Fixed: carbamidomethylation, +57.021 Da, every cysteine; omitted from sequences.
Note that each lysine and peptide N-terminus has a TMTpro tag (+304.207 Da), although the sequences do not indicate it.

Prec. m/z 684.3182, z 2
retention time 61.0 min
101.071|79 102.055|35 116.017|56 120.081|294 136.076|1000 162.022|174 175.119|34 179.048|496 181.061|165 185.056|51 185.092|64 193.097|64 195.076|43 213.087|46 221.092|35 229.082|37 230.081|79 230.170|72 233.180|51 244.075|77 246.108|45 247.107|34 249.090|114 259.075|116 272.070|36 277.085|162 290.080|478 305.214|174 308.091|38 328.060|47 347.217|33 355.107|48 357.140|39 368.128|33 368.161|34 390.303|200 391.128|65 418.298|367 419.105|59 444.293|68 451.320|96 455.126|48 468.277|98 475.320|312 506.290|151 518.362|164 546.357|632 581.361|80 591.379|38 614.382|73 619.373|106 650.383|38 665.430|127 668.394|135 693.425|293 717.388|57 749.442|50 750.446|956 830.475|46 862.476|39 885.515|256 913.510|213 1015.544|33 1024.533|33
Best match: IGAFGYM[Oxidation]EC
Match confidence: 99%
Modified residues: oxidation on M7
Error: -0.3 ppm
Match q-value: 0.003
Protein's organism: Homo sapiens
Observed mass: 1366.622 Da
Peptide ends: one end was not made by the enzyme
Ion assignments: 179.05 y1; 308.09 y2; 455.13 y3; 418.30 b1; 475.32 b2; 546.36 b3; 693.43 b4; 750.45 b5; 913.51 b6; 290.08 y2-H2O; 391.13 y3-CH4SO; 390.30 a1; 518.36 a3; 665.43 a4; 885.52 a6; 193.10 int. GY-CO; 221.09 int. GY; 249.09 int. M[Oxidation]E-CO; 259.08 int. M[Oxidation]E-H2O; 277.09 int. M[Oxidation]E; 368.13 int. GYM[Oxidation]; 368.16 int. FGY; 102.06 imm. E; 120.08 imm. F; 136.08 imm. Y; 305.21 intact tag

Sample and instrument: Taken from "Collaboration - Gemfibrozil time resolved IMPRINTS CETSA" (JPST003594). Source species: Homo sapiens. Conditions of this sample: strain: PC3; fraction: 12. The peptides come from proteins digested with trypsin. How were the spectra acquired? On Q Exactive, using HCD.